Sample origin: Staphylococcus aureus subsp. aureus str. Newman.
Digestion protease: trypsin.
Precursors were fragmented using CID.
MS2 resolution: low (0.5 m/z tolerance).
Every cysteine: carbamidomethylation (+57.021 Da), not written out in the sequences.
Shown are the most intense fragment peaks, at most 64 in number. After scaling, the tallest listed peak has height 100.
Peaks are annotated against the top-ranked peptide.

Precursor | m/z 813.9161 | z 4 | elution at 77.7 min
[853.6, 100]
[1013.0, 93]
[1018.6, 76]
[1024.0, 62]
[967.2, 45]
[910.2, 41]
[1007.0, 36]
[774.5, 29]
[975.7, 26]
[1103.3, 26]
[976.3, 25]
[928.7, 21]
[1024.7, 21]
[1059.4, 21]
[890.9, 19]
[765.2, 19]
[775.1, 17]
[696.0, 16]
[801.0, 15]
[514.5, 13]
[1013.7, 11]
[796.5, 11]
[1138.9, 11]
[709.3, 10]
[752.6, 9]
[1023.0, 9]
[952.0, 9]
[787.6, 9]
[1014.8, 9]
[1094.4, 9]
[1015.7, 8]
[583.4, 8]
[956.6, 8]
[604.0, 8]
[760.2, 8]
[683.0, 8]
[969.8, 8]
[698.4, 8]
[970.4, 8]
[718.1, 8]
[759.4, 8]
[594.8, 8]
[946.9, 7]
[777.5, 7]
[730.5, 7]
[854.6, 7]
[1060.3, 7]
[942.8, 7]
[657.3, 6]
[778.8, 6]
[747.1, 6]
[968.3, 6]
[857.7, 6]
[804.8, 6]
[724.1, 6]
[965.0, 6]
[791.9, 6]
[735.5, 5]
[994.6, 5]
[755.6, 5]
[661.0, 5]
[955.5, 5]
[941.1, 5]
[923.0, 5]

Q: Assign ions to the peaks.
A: {"696.0": "y12²⁺", "752.6": "y13²⁺ +I", "853.6": "y15²⁺ +SD", "910.2": "y16²⁺ +L", "967.2": "y17²⁺ +N", "1024.0": "y18²⁺ +N", "1059.4": "y19²⁺ +A", "1103.3": "y20²⁺ +S", "1138.9": "y21²⁺ +A", "890.9": "y24³⁺ +K(+8.01)EE", "928.7": "y25³⁺ +I", "1018.6": "y28³⁺ +QAA", "583.4": "b6", "604.0": "b12²⁺", "774.5": "b15²⁺ +NNL", "975.7": "y8 or b19²⁺"}

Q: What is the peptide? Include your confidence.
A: AQQAAIK(+8.01)EEASANNLSDISQEAQEVQEAK(+8.01)K(+8.01)
Posterior probability: 99%